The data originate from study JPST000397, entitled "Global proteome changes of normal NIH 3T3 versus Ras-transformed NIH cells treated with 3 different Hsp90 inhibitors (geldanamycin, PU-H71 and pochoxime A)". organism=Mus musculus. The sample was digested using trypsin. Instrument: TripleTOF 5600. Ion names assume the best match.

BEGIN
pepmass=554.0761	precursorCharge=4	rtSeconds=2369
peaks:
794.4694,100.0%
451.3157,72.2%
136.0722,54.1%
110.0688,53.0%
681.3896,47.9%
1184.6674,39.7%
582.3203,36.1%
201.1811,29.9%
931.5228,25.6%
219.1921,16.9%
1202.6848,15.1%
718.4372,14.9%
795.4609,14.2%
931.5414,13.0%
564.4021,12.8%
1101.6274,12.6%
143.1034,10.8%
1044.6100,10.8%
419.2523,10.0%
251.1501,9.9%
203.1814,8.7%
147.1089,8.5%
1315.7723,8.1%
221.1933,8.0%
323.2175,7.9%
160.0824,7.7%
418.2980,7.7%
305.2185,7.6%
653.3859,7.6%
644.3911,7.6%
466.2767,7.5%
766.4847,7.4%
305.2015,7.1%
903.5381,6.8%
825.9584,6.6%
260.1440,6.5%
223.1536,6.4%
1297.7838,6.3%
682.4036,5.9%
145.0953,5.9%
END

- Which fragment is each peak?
  110.07 = immonium H, 223.15 = internal-LH-CO, 251.15 = internal-LH, 419.25 = b2, 451.32 = y1, 466.28 = b6++, 564.40 = y2, 582.32 = b3, 681.39 = b4, 718.44 = y4-NH3, 794.47 = b5, 903.54 = a6, 931.52 = b6, 1044.61 = b7, 1101.63 = b8, 1184.67 = b9-H2O, 1202.68 = b9, 1315.77 = b10

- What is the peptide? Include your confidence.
  [+304.2054]-GGYVLHIGTIYGNLK[+304.2054] (prob. 99%)

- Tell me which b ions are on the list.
  b2, b3, b4, b5, b6, b7, b8, b9 and b10.

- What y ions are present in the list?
  y1 and y2.

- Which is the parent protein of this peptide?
  Alanine--tRNA ligase, cytoplasmic (Aars1, Q8BGQ7), residues 570 to 584.